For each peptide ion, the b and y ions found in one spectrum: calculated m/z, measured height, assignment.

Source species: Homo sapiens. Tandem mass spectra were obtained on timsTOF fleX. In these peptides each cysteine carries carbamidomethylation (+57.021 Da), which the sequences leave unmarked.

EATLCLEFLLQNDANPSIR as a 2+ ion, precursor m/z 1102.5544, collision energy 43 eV
472.29 78 y4
575.25 95 b5
586.33 73 y5
657.37 15 y6
817.38 100 b7
886.44 41 y8
964.44 73 b8
1014.50 28 y9
1077.53 66 b9
1127.58 80 y10
1190.61 50 b10
1240.66 53 y11
1318.67 61 b11
1387.73 89 y12
1516.78 11 y13

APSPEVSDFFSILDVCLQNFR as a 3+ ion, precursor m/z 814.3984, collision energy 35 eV
322.19 51 y2
419.21 77 y6(2+)
436.23 35 y3
468.74 72 y7(2+)
526.25 74 y8(2+)
564.29 52 y4
581.29 46 b6
582.80 67 y9(2+)
668.32 38 b7
677.37 100 y5
783.35 18 b8
837.40 34 y6
930.42 28 b9
936.47 45 y7
980.49 74 y16(2+)
1051.50 44 y8
1077.49 39 b10
1164.52 64 b11
1164.58 43 y9
1277.60 16 b12
1277.67 49 y10
1505.72 7 b14

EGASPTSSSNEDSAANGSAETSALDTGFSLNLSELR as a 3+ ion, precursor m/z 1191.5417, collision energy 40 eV
288.20 46 y2
417.25 98 y3
504.28 37 y4
543.24 22 b6
617.36 55 y5
731.40 35 y6
844.49 41 y7
862.45 47 y16(2+)
918.38 43 b10
931.52 44 y8
962.49 35 y18(2+)
1034.51 100 y20(2+)
1078.59 24 y9
1127.05 70 y22(2+)
1135.61 97 y10
1162.45 18 b12
1236.66 75 y11
1249.48 35 b13
1263.60 38 y25(2+)
1351.69 56 y12
1391.56 9 b15
1464.77 9 y13
1614.74 54 y32(2+)

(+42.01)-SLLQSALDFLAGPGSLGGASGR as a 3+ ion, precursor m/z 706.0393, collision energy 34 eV
243.13 16 b2
319.17 22 y3
356.22 17 b3
390.21 16 y4
429.73 21 y10(2+)
447.23 33 y5
458.24 17 y11(2+)
484.28 15 b4
493.75 15 y12(2+)
504.25 88 y6
550.30 17 y13(2+)
571.31 9 b5
617.34 19 y7
623.83 21 y14(2+)
642.35 28 b6
704.37 26 y8
755.43 26 b7
761.39 8 y9
858.44 78 y10
870.46 13 b8
880.95 11 y19(2+)
915.46 100 y11
986.50 46 y12
1017.53 7 b9
1099.59 7 y13
1130.61 11 b10
1361.68 13 y15

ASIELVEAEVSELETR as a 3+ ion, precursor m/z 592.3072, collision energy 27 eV
276.17 30 y2
367.69 22 y6(2+)
401.20 36 b4
405.21 9 y3
514.29 26 b5
518.29 30 y4
613.36 14 b6
631.32 26 y11(2+)
647.34 22 y5
734.37 100 y6
742.40 12 b7
752.38 21 y13(2+)
813.44 20 b8
833.44 18 y7
942.48 20 b9
962.48 38 y8
1041.55 4 b10
1162.56 7 y10

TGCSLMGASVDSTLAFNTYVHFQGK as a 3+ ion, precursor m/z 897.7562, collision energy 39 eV
319.11 40 b3
332.19 23 y3
358.20 25 y6(2+)
406.14 23 b4
479.26 29 y4
490.25 17 y8(2+)
519.22 27 b5
547.27 25 y9(2+)
616.32 19 y5
620.81 23 y10(2+)
650.26 33 b6
656.33 20 y11(2+)
707.29 36 b7
712.87 6 y12(2+)
715.39 17 y6
778.32 9 b8
806.91 21 y14(2+)
864.42 22 y15(2+)
865.35 10 b9
878.45 27 y7
913.96 12 y16(2+)
957.47 31 y17(2+)
979.50 10 y8
992.99 40 y18(2+)
1021.50 100 y19(2+)
1087.02 52 y20(2+)
1093.54 19 y9
1143.56 28 y21(2+)
1166.48 16 b12
1187.08 36 y22(2+)
1240.61 15 y10
1244.57 17 b23(2+)
1267.10 16 y23(2+)
1267.53 15 b13
1295.61 24 y24(2+)
1311.65 17 y11

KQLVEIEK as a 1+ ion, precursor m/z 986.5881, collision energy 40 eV
370.24 66 b3
469.31 92 b4
518.28 65 y4
598.36 56 b5
617.35 77 y5
711.44 100 b6
730.43 59 y6
840.48 62 b7
858.49 92 y7

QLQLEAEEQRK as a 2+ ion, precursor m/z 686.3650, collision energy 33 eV
370.21 20 b3
431.27 21 y3
483.29 26 b4
560.32 45 y4
612.34 67 b5
683.37 5 b6
689.36 41 y5
760.39 48 y6
812.41 23 b7
889.44 100 y7
941.46 26 b8
1002.52 69 y8
1130.58 35 y9
1243.66 17 y10

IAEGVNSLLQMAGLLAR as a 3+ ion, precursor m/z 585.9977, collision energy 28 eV
366.22 100 y7(2+)
529.35 99 y5
584.30 96 b6
600.38 32 y6
671.34 44 b7
731.42 53 y7
784.42 53 b8
859.48 40 y8
897.50 54 b9
1025.56 82 b10
1156.60 56 b11
1284.66 63 b13